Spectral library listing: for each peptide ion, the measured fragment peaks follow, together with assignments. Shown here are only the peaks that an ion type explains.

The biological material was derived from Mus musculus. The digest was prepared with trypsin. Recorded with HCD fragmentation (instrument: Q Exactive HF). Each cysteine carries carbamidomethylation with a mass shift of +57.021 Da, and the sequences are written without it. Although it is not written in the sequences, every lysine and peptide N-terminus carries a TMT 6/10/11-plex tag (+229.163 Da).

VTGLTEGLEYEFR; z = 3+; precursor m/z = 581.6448
102.055 42 imm. E
112.087 5 imm. R-NH3
120.081 19 imm. F
136.076 19 imm. Y
143.118 22 internal GL-CO
158.092 18 y1-NH3
171.113 10 internal GL
175.119 36 y1
187.071 5 internal EG
203.103 8 internal TE-CO
213.087 6 internal TE-H2O
215.139 5 internal LT
230.170 29 cleaved tag
231.098 9 internal TE
243.134 7 internal LE
265.118 14 internal EY-CO
275.102 6 internal EY-H2O
288.119 5 internal TEG
293.113 13 internal EY
300.155 5 internal EGL
301.244 14 a1
305.161 21 y2-NH3
322.187 57 y2
329.238 27 b1
430.286 21 b2
451.230 15 y3
459.313 6 a3
469.297 6 b3-H2O
487.308 100 b3
572.397 34 a4
597.266 4 y4-NH3
600.392 66 b4
614.293 51 y4
673.445 6 a5
683.429 35 b5-H2O
701.440 26 b5
725.326 13 y5-H2O
743.336 46 y5
802.487 5 a6
812.471 4 b6-H2O
830.482 14 b6
856.420 10 y6
869.494 4 b7-H2O
887.504 39 b7
913.441 37 y7
1024.472 5 y8-H2O
1042.483 9 y8
How sure: 0.99

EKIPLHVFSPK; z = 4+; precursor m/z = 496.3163
110.072 100 imm. H
120.081 15 imm. F
209.140 2 internal HV-CO
219.149 5 internal VF-CO
230.170 25 cleaved tag
237.134 2 internal HV
237.168 7 y2(2+)
247.144 3 internal VF
358.738 10 b2(2+)
359.212 3 b1
376.275 25 y1
392.921 2 b6(3+)
415.281 31 b3(2+)
463.806 11 b4(2+)
473.328 45 y2
520.349 72 b5(2+)
560.361 14 y3
588.879 9 b6(2+)
689.417 2 y4-H2O
707.429 16 y4
716.470 3 b2
806.495 3 y5
829.554 5 b3
1039.689 4 b5
How sure: 0.99

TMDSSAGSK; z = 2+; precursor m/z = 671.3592
230.170 100 cleaved tag
303.223 16 a1
331.218 27 b1
376.276 23 y1
434.263 6 a2
462.258 12 b2
463.308 11 y2
520.329 25 y3
577.285 71 b3
591.366 18 y4
636.322 2 a4
662.352 8 parent-H2O(2+)
664.318 12 b4
678.399 13 y5
723.355 9 a5
733.339 3 b5-H2O
747.421 3 y6-H2O
751.349 19 b5
765.430 46 y6
794.392 7 a6
804.374 3 b6-H2O
822.386 15 b6
879.407 11 b7
880.457 15 y7
938.446 4 a8
948.430 2 b8-H2O
966.440 9 b8
1011.497 15 y8
How sure: 0.99

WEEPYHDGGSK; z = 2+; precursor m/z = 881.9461
110.072 9 imm. H
136.076 3 imm. Y
230.170 100 cleaved tag
253.093 4 internal HD
359.249 3 y1-NH3
376.276 27 y1
388.255 6 a1
398.183 3 internal PYH
415.221 4 y6(2+)
416.250 19 b1
463.308 4 y2
513.209 9 internal PYHD
517.297 7 a2
520.329 4 y3
545.293 35 b2
577.351 51 y4
646.340 19 a3
674.335 40 b3
692.378 23 y5
771.387 8 b4
829.436 20 y6
872.939 4 parent-H2O(2+)
906.456 11 a5
934.448 11 b5
992.501 8 y7
1043.510 3 a6
1071.506 4 b6
1089.553 29 y8
1186.536 16 b7
1218.592 6 y9
1347.640 5 y10
How sure: 0.99

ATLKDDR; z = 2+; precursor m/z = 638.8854
112.087 4 imm. R-NH3
158.092 7 y1-NH3
175.119 83 y1
230.170 58 cleaved tag
273.119 10 y2-NH3
273.212 13 a1
290.146 100 y2
301.207 14 b1
374.260 4 a2
402.255 9 b2
405.173 5 y3
494.315 9 b5(2+)
515.339 7 b3
551.829 43 b6(2+)
629.880 26 parent-H2O(2+)
630.372 25 parent-NH3(2+)
872.596 4 b4
875.515 4 y5
959.536 4 y6-NH3
976.562 11 y6
987.624 48 b5
1102.649 17 b6
How sure: 0.99

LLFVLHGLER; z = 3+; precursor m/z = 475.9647
102.055 2 imm. E
110.072 95 imm. H
112.087 4 imm. R-NH3
120.081 36 imm. F
143.118 6 internal GL-CO
158.092 5 y1-NH3
167.093 2 internal HG-CO
171.113 6 internal GL
175.119 30 y1
195.088 14 internal HG
223.155 2 internal LH-CO
230.170 15 cleaved tag
233.165 1 internal LF-CO
243.134 2 internal LE
251.150 6 internal LH
261.160 2 internal LF
287.135 7 y2-NH3
304.161 4 y2
306.166 21 y5(2+)
308.172 9 internal LHG
315.259 10 a1
343.254 39 b1
417.246 5 y3
428.343 7 a2
437.214 5 internal HGLE
456.338 73 b2
457.240 5 y4-NH3
474.267 67 y4
575.412 16 a3
594.298 6 y5-NH3
603.406 100 b3
611.326 40 y5
674.481 8 a4
702.475 35 b4
724.410 18 y6
787.564 1 a5
815.559 5 b5
823.477 4 y7
970.545 2 y8
How sure: 0.99